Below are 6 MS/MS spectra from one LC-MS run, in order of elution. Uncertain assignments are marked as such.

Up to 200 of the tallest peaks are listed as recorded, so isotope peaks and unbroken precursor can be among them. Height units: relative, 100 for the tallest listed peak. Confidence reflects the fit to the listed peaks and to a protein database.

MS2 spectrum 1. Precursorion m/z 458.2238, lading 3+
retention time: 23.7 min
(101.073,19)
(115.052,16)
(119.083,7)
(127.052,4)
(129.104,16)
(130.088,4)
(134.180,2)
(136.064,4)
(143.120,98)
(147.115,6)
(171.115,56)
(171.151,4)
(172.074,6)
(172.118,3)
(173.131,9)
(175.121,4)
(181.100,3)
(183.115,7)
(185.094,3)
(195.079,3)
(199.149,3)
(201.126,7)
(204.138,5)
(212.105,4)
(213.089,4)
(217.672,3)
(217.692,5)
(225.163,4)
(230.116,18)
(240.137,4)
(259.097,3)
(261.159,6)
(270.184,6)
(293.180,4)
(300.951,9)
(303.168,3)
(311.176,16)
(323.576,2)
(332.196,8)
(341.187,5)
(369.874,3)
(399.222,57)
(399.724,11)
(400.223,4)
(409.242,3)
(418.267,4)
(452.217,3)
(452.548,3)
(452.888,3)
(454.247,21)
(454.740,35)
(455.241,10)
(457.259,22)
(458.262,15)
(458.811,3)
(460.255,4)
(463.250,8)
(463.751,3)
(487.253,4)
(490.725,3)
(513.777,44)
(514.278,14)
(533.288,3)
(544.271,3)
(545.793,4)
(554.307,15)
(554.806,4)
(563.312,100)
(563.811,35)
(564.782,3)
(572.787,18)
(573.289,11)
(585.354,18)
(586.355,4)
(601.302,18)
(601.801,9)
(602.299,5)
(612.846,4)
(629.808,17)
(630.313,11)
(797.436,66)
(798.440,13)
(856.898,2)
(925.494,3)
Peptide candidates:
1. GGGGGGRPDMAQAGGK (very likely, 90%)
Labelled peaks: immonium Q (101.073), b2 (115.052), y1-H2O (129.104), y1-NH3 (130.088), y1 (147.115), b3 (172.074), y2 (204.138), y3 (261.159), y4 (332.196), precursor-H2O+++ (452.217), precursor-NH3+++ (452.548), y5 (460.255), y11++ (544.271), y12++ (572.787), y12++ iso1 (573.289), y13++ (601.302), y13++ iso1 (601.801), y13++ iso2 (602.299), y14++ (629.808), y14++ iso1 (630.313)

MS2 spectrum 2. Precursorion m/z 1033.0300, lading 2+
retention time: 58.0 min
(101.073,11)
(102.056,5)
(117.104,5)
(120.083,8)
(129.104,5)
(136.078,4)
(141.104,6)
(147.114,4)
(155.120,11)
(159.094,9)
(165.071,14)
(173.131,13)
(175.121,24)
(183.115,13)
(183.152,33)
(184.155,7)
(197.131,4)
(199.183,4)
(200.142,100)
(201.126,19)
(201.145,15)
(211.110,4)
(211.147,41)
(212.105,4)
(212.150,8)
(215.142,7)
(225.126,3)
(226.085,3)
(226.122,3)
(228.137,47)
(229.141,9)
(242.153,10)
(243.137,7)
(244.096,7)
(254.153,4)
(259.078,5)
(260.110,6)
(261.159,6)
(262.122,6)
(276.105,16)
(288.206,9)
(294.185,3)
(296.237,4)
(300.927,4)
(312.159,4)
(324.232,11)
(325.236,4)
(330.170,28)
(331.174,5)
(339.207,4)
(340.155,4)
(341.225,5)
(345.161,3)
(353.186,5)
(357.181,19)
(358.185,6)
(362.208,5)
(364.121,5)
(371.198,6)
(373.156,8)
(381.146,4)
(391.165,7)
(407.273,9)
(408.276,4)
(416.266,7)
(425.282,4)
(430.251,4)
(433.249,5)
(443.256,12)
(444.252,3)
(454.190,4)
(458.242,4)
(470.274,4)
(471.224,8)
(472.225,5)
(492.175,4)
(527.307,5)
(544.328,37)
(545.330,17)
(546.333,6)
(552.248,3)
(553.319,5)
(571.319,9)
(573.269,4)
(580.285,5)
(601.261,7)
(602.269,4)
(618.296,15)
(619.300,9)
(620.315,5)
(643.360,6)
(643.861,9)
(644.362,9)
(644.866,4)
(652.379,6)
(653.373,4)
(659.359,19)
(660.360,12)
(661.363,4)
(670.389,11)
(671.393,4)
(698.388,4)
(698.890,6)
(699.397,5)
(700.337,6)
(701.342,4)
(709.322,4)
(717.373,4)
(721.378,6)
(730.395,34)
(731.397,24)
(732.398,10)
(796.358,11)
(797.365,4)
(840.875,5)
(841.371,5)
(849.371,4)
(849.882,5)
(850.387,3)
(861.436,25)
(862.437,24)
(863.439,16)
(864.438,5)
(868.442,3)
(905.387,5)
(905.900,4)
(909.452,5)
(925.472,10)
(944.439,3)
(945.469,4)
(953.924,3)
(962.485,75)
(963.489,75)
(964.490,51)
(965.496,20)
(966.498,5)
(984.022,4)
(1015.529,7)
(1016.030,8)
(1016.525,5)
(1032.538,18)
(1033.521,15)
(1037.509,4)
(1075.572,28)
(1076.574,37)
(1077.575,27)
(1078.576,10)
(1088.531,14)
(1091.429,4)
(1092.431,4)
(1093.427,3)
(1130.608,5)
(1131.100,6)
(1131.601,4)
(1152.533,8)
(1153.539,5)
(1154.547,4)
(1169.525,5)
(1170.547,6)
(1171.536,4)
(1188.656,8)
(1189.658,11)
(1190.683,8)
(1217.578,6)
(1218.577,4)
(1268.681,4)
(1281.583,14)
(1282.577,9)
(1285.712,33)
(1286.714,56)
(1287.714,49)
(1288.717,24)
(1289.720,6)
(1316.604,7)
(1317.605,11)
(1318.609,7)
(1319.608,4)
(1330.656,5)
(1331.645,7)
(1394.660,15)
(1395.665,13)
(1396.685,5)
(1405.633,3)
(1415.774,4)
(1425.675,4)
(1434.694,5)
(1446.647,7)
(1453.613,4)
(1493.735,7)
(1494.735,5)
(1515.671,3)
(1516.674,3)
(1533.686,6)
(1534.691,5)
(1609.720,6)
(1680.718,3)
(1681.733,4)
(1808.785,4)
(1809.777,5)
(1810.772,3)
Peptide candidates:
1. SLELQVIEDQLSEM[Oxidation]ATNK with an M+1 precursor (very likely, 90%)
Labelled peaks: immonium Q (101.073), immonium E (102.056), y1-H2O (129.104), y1 (147.114), a2 (173.131), b2-H2O (183.115), b2 (201.126), y2 (261.159), b3-H2O (312.159), b3 (330.170), b3 iso1 (331.174), y3 (362.208), y4 (433.249), b4 (443.256), b5 (571.319), y5 (580.285), b6-H2O (652.379), b6 (670.389), b6 iso1 (671.393), y6 (709.322), y7 (796.358), y7 iso1 (797.365), y8 (909.452), y9 (1037.509), y10-CH4SO (1088.531), y10 (1152.533), y10 iso1 (1153.539), y10 iso2 (1154.547), y11-CH4SO (1217.578), y11-CH4SO iso1 (1218.577), b11 (1268.681), y11 (1281.583), y11 iso1 (1282.577), y12 (1394.660), y12 iso1 (1395.665), y13 (1493.735), y13 iso1 (1494.735)

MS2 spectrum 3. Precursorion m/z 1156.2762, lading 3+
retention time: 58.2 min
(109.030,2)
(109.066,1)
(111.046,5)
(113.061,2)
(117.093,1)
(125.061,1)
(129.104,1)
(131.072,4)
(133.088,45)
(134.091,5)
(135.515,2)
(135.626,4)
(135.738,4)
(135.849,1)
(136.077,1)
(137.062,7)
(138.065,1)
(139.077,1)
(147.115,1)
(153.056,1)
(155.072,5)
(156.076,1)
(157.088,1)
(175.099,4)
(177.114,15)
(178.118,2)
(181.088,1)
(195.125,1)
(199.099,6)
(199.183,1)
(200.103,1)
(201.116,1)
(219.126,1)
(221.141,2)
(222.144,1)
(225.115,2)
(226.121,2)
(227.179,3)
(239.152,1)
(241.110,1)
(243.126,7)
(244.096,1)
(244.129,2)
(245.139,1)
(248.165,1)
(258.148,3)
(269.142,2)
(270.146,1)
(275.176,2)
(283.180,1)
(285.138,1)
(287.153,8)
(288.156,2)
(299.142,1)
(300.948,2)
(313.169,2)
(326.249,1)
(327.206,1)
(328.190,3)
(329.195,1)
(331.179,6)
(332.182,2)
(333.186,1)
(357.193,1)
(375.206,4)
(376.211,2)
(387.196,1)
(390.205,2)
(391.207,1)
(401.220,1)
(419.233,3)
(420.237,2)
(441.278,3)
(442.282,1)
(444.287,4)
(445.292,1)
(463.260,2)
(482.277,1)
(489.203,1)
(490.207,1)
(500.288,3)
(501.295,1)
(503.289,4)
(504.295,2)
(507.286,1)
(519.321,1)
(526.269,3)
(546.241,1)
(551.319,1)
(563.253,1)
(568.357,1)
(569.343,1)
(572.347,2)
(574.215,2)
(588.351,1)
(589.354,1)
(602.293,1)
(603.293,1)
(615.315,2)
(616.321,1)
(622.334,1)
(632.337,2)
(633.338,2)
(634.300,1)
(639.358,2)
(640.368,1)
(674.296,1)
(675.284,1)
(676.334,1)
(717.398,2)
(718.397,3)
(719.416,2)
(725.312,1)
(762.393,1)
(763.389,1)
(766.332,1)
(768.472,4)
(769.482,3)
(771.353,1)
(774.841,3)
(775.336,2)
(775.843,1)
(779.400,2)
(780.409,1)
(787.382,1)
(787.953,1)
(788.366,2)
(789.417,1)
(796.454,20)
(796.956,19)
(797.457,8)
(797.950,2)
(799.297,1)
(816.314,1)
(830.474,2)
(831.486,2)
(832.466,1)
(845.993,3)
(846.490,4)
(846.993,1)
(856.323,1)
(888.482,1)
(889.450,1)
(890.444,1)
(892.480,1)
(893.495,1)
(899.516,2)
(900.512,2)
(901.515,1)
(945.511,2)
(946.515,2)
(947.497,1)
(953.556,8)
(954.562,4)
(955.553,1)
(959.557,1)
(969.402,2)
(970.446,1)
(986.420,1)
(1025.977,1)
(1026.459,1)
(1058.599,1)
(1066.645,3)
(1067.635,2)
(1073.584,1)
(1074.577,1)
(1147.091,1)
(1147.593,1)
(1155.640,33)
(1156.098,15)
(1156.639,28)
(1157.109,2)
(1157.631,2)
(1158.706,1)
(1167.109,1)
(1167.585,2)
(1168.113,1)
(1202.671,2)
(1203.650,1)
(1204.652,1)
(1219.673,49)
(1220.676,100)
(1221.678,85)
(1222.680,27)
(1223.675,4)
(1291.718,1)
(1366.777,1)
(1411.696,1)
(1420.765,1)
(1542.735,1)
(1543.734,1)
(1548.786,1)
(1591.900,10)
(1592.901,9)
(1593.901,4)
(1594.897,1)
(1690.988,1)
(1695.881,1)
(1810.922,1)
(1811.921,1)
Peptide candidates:
1. SENNENQGLGYDQVLLVPGASNVLPHTVSLATK with an M+2 precursor (very likely, 90%)
Labelled peaks: y1-H2O (129.104), immonium Y (136.077), y1 (147.115), y2 (248.165), y5 (519.321), b5 (574.215), y7 (719.416), y16-NH3++ (787.953), y16++ (796.454), y16++ iso1 (796.956), y16++ iso2 (797.457), b7-NH3 (799.297), b7 (816.314), y17++ (845.993), y17++ iso1 (846.490), y17++ iso2 (846.993), b8-NH3 (856.323), y9 (953.556), y9 iso1 (954.562), b9-NH3 (969.402), b9 (986.420), y10 (1066.645), y23-H2O++ (1202.671), y13 (1366.777), y16 (1591.900), y16 iso1 (1592.901), y16 iso2 (1593.901), y16 iso3 (1594.897), y17 (1690.988)

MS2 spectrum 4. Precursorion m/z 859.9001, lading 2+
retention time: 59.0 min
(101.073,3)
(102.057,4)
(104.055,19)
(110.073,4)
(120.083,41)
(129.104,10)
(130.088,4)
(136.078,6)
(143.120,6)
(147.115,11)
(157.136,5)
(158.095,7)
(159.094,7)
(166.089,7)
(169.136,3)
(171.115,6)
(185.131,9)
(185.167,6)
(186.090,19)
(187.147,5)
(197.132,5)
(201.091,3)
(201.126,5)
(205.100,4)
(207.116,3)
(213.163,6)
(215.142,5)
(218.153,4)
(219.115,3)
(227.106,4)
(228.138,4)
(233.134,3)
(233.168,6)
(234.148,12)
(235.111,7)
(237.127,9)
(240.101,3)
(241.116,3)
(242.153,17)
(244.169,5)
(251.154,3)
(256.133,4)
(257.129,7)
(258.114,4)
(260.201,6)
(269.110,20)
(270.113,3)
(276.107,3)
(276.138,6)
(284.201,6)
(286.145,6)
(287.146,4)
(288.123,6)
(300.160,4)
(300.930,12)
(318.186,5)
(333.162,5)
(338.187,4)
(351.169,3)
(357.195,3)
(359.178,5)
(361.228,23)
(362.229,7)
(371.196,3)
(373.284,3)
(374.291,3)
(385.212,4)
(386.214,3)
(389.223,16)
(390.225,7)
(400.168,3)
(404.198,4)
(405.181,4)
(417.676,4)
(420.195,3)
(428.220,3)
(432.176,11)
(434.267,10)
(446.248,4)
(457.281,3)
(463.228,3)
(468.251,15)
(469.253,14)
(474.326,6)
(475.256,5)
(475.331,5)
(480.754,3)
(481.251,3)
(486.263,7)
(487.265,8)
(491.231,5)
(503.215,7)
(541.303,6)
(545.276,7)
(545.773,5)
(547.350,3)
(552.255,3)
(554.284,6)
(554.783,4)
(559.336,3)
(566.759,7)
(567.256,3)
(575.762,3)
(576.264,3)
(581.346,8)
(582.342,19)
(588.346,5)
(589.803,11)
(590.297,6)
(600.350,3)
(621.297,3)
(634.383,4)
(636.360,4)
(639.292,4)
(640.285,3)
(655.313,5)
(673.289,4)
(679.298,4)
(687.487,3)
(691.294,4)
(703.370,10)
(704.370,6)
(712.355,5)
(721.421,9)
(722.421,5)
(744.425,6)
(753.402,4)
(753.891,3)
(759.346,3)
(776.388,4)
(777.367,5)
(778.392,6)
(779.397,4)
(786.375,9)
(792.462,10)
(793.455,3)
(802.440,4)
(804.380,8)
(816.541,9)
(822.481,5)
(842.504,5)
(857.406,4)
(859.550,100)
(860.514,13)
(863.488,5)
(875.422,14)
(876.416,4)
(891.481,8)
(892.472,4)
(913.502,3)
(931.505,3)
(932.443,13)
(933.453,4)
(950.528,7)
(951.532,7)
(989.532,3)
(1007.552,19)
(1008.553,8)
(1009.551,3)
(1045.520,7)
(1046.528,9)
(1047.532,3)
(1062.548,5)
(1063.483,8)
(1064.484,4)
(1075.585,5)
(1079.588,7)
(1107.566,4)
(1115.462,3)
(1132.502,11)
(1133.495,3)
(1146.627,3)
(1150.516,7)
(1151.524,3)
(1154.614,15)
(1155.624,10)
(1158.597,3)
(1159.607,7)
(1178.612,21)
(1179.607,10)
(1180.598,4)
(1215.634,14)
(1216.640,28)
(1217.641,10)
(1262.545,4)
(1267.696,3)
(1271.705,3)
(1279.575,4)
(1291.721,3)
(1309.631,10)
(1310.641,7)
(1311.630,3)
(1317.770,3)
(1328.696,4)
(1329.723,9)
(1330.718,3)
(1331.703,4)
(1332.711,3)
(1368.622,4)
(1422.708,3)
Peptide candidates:
1. MHYASTLAGMSFANAF (near certain, 99%)
Labelled peaks: immonium M (104.055), immonium H (110.073), immonium F (120.083), immonium Y (136.078), y1 (166.089), y2-H2O (219.115), y2 (237.127), a2 (241.116), internal LAG (242.153), internal ANA (257.129), b2 (269.110), b2 iso1 (270.113), internal GMS (276.107), y3-H2O (333.162), y3 (351.169), y4-H2O (404.198), y4-NH3 (405.181), internal SFAN (420.195), b3 (432.176), b4 (503.215), y5-NH3 (552.255), b11-H2O++ (566.759), b11-H2O++ iso1 (567.256), b11++ (575.762), b11++ iso1 (576.264), y6-NH3 (639.292), b12-H2O++ (640.285), b6-H2O (673.289), b6 (691.294), a7 (776.388), b15++ (777.367), b7-H2O (786.375), b7 (804.380), b8-H2O (857.406), b8 (875.422), b9 (932.443), b9 iso1 (933.453), b10 (1063.483), b10 iso1 (1064.484), b11-H2O (1132.502), b11 (1150.516), b11 iso1 (1151.524), b12-H2O (1279.575), b13 (1368.622)

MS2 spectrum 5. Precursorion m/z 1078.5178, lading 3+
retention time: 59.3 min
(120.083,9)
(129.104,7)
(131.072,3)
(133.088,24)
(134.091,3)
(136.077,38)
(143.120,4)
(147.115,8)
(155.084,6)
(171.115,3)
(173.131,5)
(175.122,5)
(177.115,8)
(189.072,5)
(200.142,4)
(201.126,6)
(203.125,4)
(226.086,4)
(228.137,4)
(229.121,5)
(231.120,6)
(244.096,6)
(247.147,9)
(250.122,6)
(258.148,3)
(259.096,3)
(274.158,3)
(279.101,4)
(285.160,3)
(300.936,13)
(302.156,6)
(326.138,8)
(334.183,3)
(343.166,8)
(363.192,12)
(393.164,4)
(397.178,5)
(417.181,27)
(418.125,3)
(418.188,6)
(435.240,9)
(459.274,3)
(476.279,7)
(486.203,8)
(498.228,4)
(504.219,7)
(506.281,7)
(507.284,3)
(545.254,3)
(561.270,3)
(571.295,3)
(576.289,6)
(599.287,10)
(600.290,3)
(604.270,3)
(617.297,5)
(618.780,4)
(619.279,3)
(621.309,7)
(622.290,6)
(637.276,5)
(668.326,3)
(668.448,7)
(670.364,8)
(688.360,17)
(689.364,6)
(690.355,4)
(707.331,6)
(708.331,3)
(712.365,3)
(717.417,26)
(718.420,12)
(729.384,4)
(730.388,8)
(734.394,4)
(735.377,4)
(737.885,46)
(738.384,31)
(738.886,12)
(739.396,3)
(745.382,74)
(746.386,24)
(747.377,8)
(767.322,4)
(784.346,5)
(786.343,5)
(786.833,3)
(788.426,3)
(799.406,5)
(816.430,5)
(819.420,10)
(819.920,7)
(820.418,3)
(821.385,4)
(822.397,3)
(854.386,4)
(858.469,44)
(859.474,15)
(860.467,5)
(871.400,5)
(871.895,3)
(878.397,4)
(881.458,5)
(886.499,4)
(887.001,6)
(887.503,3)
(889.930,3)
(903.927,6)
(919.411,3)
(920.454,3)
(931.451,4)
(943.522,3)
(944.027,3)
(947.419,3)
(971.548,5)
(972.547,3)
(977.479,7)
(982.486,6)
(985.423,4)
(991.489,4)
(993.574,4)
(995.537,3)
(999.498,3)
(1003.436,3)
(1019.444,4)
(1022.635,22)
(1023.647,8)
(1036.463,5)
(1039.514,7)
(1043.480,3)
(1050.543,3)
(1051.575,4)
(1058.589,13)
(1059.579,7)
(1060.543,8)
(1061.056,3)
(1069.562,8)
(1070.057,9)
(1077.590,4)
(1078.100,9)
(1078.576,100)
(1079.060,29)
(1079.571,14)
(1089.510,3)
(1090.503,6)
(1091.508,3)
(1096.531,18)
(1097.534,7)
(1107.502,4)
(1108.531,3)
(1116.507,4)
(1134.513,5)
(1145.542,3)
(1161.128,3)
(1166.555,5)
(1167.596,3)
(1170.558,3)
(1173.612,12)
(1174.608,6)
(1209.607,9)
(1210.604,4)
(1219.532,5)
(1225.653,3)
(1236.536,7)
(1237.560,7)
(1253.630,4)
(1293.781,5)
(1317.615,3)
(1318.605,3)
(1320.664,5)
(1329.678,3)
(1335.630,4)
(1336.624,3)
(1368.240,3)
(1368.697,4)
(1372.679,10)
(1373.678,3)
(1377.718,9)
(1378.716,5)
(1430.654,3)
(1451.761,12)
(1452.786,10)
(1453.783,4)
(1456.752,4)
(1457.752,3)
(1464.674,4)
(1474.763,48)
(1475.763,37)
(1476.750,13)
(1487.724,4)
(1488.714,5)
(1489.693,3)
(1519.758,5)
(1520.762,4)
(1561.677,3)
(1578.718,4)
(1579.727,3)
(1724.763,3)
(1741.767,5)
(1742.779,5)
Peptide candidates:
1. GIYGGQM[Oxidation]NNTAEVENYPGFDSILGPDLSEK with an M+2 precursor (likely, 70%)
2. GIYGGQMNNTAEVENYP[Oxidation]GFDSILGPDLSEK with an M+2 precursor (long shot, 10%)
These differ only in where the modification sits.
Labelled peaks (best match): immonium F (120.083), y1-H2O (129.104), immonium Y (136.077), a2 (143.120), y1 (147.115), b2 (171.115), y2-H2O (258.148), internal PGF (302.156), b3 (334.183), internal VEN (343.166), y3 (363.192), internal PGFD (417.181), internal PGFD iso1 (418.188), y4 (476.279), internal ENYP (504.219), b6 (576.289), internal PGFDSI (617.297), y6 (688.360), y6 iso1 (689.364), y14++ (737.885), y14++ iso1 (738.384), y14++ iso2 (738.886), y7 (745.382), y7 iso1 (746.386), y15++ (819.420), y15++ iso1 (819.920), y15++ iso2 (820.418), y8 (858.469), y8 iso1 (859.474), y9 (971.548), y9 iso1 (972.547), y10 (1058.589), y11 (1173.612), y11 iso1 (1174.608), y13 (1377.718), y13 iso1 (1378.716), y14-H2O (1456.752), y14-H2O iso1 (1457.752), y14 (1474.763), y14 iso1 (1475.763)

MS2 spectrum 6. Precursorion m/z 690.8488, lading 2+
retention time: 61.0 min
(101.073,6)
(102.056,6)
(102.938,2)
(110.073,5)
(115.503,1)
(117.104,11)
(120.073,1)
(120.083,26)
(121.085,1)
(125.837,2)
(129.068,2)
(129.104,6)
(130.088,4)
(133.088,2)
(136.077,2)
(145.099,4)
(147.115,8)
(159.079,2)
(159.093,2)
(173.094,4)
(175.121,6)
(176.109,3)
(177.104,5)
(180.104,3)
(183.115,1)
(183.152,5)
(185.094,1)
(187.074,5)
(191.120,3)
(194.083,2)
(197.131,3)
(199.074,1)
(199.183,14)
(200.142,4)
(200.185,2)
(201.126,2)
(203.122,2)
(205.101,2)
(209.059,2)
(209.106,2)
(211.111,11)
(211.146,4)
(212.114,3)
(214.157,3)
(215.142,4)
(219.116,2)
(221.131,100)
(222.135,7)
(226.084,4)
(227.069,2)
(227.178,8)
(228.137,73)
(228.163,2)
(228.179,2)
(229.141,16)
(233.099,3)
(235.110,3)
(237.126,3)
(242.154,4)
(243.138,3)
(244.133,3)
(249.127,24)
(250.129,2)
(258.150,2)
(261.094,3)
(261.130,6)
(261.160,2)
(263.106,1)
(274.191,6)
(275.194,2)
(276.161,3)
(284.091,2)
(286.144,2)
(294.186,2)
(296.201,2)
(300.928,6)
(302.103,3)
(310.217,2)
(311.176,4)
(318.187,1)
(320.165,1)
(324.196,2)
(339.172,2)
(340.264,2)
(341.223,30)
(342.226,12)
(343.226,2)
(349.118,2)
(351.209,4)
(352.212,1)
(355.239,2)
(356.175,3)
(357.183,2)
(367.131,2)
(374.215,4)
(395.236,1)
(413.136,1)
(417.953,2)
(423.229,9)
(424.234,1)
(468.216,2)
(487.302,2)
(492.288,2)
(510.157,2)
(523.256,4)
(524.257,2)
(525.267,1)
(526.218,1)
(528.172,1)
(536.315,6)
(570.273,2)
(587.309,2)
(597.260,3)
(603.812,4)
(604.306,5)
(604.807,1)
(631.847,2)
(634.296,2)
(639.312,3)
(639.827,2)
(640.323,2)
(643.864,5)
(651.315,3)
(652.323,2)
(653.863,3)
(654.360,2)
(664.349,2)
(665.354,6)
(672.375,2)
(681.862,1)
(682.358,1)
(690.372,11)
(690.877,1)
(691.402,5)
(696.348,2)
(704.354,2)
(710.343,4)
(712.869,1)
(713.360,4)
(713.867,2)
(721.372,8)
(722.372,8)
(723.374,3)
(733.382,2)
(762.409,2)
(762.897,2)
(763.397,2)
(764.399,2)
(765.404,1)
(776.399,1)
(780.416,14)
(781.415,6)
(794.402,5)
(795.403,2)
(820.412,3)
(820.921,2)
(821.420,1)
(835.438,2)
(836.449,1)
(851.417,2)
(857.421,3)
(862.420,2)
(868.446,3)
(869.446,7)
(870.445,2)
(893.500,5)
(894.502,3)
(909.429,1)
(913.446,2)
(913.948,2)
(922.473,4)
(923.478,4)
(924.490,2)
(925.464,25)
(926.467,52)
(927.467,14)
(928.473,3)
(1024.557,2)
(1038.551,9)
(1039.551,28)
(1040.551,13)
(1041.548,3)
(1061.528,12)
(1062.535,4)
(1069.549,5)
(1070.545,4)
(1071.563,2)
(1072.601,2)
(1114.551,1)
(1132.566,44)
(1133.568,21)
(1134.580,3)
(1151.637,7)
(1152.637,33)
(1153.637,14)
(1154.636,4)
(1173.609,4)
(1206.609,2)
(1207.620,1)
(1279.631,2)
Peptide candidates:
1. TFAD[Dehydrated]GLEELFEK (very likely, 85%)
Labelled peaks: immonium E (102.056), immonium F (120.083), immonium F iso1 (121.085), y1-H2O (129.104), y1-NH3 (130.088), y1 (147.115), a2 (221.131), a2 iso1 (222.135), internal AD[Dehydrated]G (226.084), b2 (249.127), b2 iso1 (250.129), y2-H2O (258.150), y2 (276.161), b3 (320.165), internal AD[Dehydrated]GL (339.172), y3 (423.229), y3 iso1 (424.234), y4 (536.315), y5 (665.354), y6-H2O (776.399), y6 (794.402), y6 iso1 (795.403), y9 (1061.528), y9 iso1 (1062.535), y10-H2O (1114.551), y10 (1132.566), y10 iso1 (1133.568), y10 iso2 (1134.580), y11 (1279.631)

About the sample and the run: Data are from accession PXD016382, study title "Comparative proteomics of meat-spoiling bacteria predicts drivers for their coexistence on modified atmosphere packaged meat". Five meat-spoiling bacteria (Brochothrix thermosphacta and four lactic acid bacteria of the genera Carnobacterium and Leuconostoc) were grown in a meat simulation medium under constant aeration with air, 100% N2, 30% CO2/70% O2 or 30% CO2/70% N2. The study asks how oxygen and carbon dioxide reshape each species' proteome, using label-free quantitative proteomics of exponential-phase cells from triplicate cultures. Experimental condition: material: bacterial cells; medium: meat simulation medium; time: exponential growth phase. Proteins were digested with trypsin. The mass spectrometer used was Q Exactive HF-X, with HCD as the fragmentation method.